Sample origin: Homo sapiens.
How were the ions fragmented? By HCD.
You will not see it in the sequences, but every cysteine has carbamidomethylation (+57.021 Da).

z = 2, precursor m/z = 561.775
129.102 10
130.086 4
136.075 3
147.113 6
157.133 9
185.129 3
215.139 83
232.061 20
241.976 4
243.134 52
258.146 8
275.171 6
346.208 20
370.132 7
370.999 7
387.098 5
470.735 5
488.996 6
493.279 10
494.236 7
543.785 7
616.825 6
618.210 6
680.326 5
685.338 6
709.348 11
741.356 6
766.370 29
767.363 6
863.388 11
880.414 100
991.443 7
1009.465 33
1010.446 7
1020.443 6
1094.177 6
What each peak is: y1 +K at 147.113, y2 +Q at 275.171, y3 +A at 346.208, y4 +F at 493.279, y6 +SE at 709.348, y7 +G at 766.370, y8 +N at 880.414, y9 +E at 1009.465, b2 +IE at 243.134, y1-H2O at 129.102, y1-NH3 at 130.086, y2-NH3 at 258.146, y8-NH3 at 863.388, y9-H2O at 991.443, a2 at 215.139
Top hit: IENGSEFAQK [0.99]
Chemical formula: C48H75N13O18 | Backbone bonds with an ion: 8 of 9 | Source protein: Extracellular glycoprotein lacritin (LACRT, Q9GZZ8) | Position in protein: 117-126 | Taxon: Homo sapiens | Observed mass: 1121.535 Da | Residues the ladder does not order: S5-E6